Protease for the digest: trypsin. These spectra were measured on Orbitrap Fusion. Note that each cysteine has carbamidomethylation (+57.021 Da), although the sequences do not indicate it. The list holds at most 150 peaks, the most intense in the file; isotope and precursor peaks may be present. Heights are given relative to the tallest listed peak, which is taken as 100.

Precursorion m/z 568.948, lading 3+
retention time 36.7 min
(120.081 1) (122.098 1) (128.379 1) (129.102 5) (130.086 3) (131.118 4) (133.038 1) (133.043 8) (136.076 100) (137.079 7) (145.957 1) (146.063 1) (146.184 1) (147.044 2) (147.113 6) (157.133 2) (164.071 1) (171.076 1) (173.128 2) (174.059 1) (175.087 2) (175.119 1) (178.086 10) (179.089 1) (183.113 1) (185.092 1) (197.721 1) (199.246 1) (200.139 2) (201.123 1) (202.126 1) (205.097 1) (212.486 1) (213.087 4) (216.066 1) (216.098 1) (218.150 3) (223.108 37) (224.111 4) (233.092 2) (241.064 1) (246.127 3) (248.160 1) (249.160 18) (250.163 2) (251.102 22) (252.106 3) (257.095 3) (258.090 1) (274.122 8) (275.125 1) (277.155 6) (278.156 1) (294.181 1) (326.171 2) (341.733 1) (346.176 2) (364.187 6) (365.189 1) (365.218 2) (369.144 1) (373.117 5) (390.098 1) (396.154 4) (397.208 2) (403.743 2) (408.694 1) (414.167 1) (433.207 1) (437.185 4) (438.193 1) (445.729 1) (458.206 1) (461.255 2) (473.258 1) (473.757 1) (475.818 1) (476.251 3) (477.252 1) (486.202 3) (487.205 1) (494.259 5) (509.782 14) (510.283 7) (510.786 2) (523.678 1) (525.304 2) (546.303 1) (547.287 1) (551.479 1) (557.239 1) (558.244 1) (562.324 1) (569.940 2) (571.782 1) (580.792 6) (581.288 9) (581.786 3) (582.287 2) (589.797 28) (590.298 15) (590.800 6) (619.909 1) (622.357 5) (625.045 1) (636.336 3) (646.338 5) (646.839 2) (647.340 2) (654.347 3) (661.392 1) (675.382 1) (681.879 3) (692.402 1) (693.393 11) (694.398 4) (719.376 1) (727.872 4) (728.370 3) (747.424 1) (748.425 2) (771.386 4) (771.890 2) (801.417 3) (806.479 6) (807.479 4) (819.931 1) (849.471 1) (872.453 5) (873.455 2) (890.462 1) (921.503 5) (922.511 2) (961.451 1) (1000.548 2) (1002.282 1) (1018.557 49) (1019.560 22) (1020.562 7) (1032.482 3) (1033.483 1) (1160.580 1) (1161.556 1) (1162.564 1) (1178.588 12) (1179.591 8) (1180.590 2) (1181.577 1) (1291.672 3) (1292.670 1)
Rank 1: YSYICPDIAKEFAK (very strong)
Mods: only the fixed ones; Calculated monoisotopic mass: 1703.8229 Da; Share of listed intensity explained: 86%; Backbone bonds with an ion: 13 of 13
Peak annotations: 120.08 F immonium, 129.10 y1-H2O, 130.09 y1-NH3, 133.04 C(cam) immonium, 136.08 Y immonium, 137.08 Y immonium M+1, 147.11 y1, 183.11 y3 2+, 185.09 int(PD-CO), 200.14 y2-H2O, 201.12 y2-NH3, 213.09 int(PD), 218.15 y2, 223.11 a2, 224.11 a2 M+1, 233.09 b2-H2O, 246.13 int(IC-CO), 249.16 int(YI-CO), 250.16 int(YI-CO) M+1, 251.10 b2, 252.11 b2 M+1, 258.09 int(CP), 274.12 int(IC), 275.13 int(IC) M+1, 277.16 int(YI), 278.16 int(YI) M+1, 326.17 int(PDI), 346.18 int(SYI-H2O), 364.19 int(SYI), 365.19 int(SYI) M+1, 365.22 y3, 373.12 int(CPD), 396.15 b3-H2O, 397.21 int(PDIA), 403.74 y7 2+, 414.17 b3, 437.19 int(YIC), 438.19 int(YIC) M+1, 461.26 y8 2+, 476.25 y4-H2O, 477.25 y4-H2O M+1, 486.20 int(ICPD), 487.21 int(ICPD) M+1, 494.26 y4, 509.78 y9 2+, 510.28 y9 2+ M+1, 510.79 y9 2+ M+2, 525.30 int(PDIAK), 580.79 y10-H2O 2+, 581.29 y10-NH3 2+, 581.79 y10-NH3 2+ M+1, 582.29 y10-NH3 2+ M+2, 589.80 y10 2+, 590.30 y10 2+ M+1, 590.80 y10 2+ M+2, 622.36 y5, 646.34 y11 2+, 646.84 y11 2+ M+1, 647.34 y11 2+ M+2, 654.35 int(PDIAKE), 675.38 y6-H2O, 693.39 y6, 694.40 y6 M+1, 727.87 y12 2+, 728.37 y12 2+ M+1, 771.39 y13 2+, 771.89 y13 2+ M+1, 806.48 y7, 807.48 y7 M+1, 921.50 y8, 922.51 y8 M+1, 1000.55 y9-H2O, 1018.56 y9, 1019.56 y9 M+1, 1020.56 y9 M+2, 1160.58 y10-H2O, 1161.56 y10-NH3, 1162.56 y10-NH3 M+1, 1178.59 y10, 1179.59 y10 M+1, 1180.59 y10 M+2, 1291.67 y11, 1292.67 y11 M+1